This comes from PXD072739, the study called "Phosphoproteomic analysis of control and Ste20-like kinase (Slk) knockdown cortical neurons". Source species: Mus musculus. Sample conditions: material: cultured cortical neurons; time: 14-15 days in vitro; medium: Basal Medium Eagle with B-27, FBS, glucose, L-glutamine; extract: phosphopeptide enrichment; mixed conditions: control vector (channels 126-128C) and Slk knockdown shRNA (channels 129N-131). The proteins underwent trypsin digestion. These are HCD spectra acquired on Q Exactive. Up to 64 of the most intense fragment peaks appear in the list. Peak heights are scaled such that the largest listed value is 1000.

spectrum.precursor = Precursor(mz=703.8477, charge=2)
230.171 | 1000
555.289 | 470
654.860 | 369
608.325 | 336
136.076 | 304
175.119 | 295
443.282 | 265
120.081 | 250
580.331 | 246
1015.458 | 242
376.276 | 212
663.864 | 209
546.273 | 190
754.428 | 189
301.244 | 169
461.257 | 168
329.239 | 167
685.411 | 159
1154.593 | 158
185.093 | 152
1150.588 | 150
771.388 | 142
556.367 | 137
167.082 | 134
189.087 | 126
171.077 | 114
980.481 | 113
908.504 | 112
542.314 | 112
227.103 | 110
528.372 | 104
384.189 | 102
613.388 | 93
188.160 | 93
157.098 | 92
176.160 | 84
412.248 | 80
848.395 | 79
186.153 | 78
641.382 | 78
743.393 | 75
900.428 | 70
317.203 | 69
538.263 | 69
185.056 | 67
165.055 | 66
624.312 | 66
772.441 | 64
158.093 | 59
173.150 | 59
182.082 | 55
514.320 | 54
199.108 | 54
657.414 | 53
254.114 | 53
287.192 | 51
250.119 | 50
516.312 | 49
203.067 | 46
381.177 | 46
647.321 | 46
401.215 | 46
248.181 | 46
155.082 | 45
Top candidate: (tmt)-VNLES(ph)PGPER - 99%
Modifications: a TMT 6/10/11-plex tag on the N-terminus and phosphorylation on S5; Formula: C54[13C]4H97N15[15N]O22P; Precursor error: +0.2 ppm; Backbone bonds with an ion: 7 of 9; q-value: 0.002; Taxon: Mus musculus; Observed mass: 1405.681 Da; Order not fixed by the main ion series: P6-G7, P8-E9
Annotation: tag ion at 230.171 | y5 at 555.289 | precursor-H3PO4²⁺ at 654.860 | y1 at 175.119 | b2 at 443.282 | b5-H3PO4 at 754.428 | a1 at 301.244 | b1 at 329.239 | b4 at 685.411 | b3 at 556.367 | y9-H3PO4 at 980.481 | b7-H3PO4 at 908.504 | a3 at 528.372 | y3-NH3 at 384.189 | y5-NH3 at 538.263 | y6-H3PO4 at 624.312 | y1-NH3 at 158.093 | a4 at 657.414 | int. PGPE at 381.177 | y3 at 401.215